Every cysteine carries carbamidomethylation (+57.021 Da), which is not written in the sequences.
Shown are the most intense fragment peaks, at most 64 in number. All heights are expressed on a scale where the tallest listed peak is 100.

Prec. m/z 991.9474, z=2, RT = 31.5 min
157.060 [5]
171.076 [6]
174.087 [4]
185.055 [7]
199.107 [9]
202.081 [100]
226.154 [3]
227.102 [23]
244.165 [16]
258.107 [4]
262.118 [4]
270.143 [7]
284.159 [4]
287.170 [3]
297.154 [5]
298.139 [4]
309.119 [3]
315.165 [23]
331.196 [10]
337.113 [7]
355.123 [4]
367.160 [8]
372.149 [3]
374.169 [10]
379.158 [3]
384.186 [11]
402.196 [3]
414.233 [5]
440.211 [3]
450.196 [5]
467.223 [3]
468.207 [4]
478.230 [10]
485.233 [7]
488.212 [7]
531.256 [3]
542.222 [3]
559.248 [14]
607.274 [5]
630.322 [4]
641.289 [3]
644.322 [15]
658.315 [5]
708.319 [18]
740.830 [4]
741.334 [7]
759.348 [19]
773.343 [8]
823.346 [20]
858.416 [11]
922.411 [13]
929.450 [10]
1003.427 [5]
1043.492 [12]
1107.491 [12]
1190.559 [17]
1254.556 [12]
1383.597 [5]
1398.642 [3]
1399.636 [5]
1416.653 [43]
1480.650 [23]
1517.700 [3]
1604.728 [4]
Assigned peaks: a2 174.087; b2-NH3 185.055; int(TP) 199.107; b2 202.081; y2-H2O 226.154; int(PE) 227.102; y2 244.165; int(FN) 262.118; a3 287.170; b3-H2O 297.154; b3-NH3 298.139; b3 315.165; y3 331.196; int(PEF) 374.169; b4-H2O 384.186; b4 402.196; y4-CH4SO 414.233; y4 478.230; b5-H2O 485.233; int(PEFN) 488.212; int(PEFNA) 559.248; y5 607.274; y6-CH4SO 644.322; int(PEFNAV) 658.315; y6 708.319; y13(2+) 740.830; y13(2+) iso1 741.334; y7-CH4SO 759.348; y7 823.346; y8-CH4SO 858.416; y8 922.411; y9-CH4SO 929.450; y10-CH4SO 1043.492; y10 1107.491; y11-CH4SO 1190.559; y11 1254.556; y12 1383.597; y13-CH4SO 1416.653; y13 1480.650; y14-CH4SO 1517.700; y15-CH4SO 1604.728
Hits:
- SNLSTPEFNAVDTEM[Oxidation]SPK: 0.99
Modified residues: oxidation on M15; Formula: C83H131N21O33S; Calculated mass: 1981.8939 Da; Share of listed intensity explained: 84%; Bonds covered: 14 of 17; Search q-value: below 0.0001; Organism: Flavobacterium johnsoniae; Observed mass: 1981.880 Da; Order not fixed by the main ion series: S1-N2, N9-A10, P17-K18

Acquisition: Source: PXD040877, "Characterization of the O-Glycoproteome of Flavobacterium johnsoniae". The sample was sourced from Flavobacterium johnsoniae UW101. The enzyme used for digestion was trypsin. The mass spectrometer used for acquisition was Orbitrap Fusion Lumos.